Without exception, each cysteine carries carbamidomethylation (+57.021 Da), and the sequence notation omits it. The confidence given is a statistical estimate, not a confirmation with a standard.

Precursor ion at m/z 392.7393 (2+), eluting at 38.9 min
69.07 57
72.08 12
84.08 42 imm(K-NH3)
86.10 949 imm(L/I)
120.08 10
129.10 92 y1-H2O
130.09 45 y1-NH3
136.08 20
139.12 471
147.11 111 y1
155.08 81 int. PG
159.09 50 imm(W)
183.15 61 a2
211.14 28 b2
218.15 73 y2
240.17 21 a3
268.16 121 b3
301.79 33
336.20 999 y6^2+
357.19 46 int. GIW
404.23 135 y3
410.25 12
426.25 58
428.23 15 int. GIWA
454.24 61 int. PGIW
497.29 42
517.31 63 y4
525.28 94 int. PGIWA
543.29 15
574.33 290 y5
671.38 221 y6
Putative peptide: IPGIWAK 99%
Modifications: none; Elemental formula: C39H61N9O8; Theoretical neutral mass: 783.4643 Da; Matched intensity: 83%; Cleavages seen: 6 of 6; From protein: CT20 family protein (SMACR_01707, A0A8S8ZYI4); Position in protein: 107-113

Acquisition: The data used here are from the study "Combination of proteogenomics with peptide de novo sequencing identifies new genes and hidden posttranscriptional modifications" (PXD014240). Material from Sordaria macrospora was analysed. The sample: strain: R19027 (wild type); genotype: wild type; genome: PRJNA391581; material: mycelium; time: 7 days; medium: BMM liquid medium; method: trypsin digestion, pH 8. Proteins were cut into peptides with trypsin.